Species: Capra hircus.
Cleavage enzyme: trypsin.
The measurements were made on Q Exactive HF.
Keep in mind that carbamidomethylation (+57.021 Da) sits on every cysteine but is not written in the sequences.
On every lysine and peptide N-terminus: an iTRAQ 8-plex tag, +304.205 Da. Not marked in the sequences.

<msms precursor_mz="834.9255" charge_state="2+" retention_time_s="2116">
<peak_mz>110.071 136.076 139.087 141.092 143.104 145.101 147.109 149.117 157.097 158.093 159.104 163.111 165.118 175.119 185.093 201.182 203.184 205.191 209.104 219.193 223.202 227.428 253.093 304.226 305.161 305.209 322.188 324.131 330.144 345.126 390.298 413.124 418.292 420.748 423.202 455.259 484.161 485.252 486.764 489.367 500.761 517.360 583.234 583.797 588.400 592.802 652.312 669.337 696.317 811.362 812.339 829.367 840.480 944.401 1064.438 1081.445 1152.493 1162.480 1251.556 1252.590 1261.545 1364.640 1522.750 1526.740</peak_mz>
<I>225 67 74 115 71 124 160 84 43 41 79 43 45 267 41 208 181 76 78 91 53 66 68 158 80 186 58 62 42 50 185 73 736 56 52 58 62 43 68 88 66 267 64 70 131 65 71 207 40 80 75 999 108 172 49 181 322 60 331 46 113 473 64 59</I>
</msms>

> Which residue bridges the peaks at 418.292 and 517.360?
Observed 99.068, residue mass 99.068, matched to valine (V).

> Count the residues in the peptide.
The peptide has 11 residues.

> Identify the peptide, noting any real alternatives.
LVAHDCPSYFR 0.99

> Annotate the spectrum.
110.071 -> imm. H | 136.076 -> imm. Y | 157.097 -> PS-CO internal | 158.093 -> y1-NH3 | 175.119 -> y1 | 185.093 -> PS internal | 209.104 -> AH internal | 253.093 -> HD internal | 305.161 -> y2-NH3 | 322.188 -> y2 | 324.131 -> AHD internal | 390.298 -> a1 | 413.124 -> HDC internal | 418.292 -> b1 | 420.748 -> b5 2+ | 484.161 -> AHDC internal | 485.252 -> y3 | 489.367 -> a2 | 500.761 -> b6 2+ | 517.360 -> b2 | 583.797 -> b8-H2O 2+ | 588.400 -> b3 | 592.802 -> b8 2+ | 652.312 -> y5-NH3 | 669.337 -> y5 | 811.362 -> y6-H2O | 812.339 -> y6-NH3 | 829.367 -> y6 | 840.480 -> b5 | 944.401 -> y7 | 1064.438 -> y8-NH3 | 1081.445 -> y8 | 1152.493 -> y9 | 1251.556 -> y10

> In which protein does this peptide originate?
NADP-dependent oxidoreductase domain-containing protein (LOC106503221, A0A452FEU7), residues 353 to 363; number of other genes with the same peptide: 2.

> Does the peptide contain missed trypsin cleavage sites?
Zero missed sites.